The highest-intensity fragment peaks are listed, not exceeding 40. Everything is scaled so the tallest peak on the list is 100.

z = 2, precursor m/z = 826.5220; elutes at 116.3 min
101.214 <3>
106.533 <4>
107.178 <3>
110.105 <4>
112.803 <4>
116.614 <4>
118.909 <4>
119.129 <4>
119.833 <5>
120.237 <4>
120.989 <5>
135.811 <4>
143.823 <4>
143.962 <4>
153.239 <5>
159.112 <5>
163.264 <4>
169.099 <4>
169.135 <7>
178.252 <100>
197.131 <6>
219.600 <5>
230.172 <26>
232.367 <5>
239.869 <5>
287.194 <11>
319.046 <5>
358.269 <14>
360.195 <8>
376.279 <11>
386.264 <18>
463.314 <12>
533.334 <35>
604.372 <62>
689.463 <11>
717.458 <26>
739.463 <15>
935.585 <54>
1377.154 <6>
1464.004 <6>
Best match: (+229.16)-GVFAIPVYLSK(+229.16) (very high, 99%)
Molecular formula: C75[13C]8H132N14[15N]2O18
Precursor error: +10.9 ppm
Intensity explained: 61%
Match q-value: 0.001
Residues the ladder does not order: P6-V7, Y8-L9
Annotated peaks:
int(PV-28): 169.135
int(PV): 197.131
whole tag: 230.172
b1: 287.194
a2: 358.269
int(PVY): 360.195
y1: 376.279
b2: 386.264
y2: 463.314
b3: 533.334
b4: 604.372
a5: 689.463
b5: 717.458
y4: 739.463
y6: 935.585

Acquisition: Sample species: Desulfitobacterium hafniense DCB-2. Conditions of this sample: strain: DCB-2; material: cells; extract: OFF-Gel peptide fraction; fraction: 12. Enzymatic digestion was performed using trypsin. For these measurements the instrument was Orbitrap Fusion Lumos and fragmentation was done by HCD.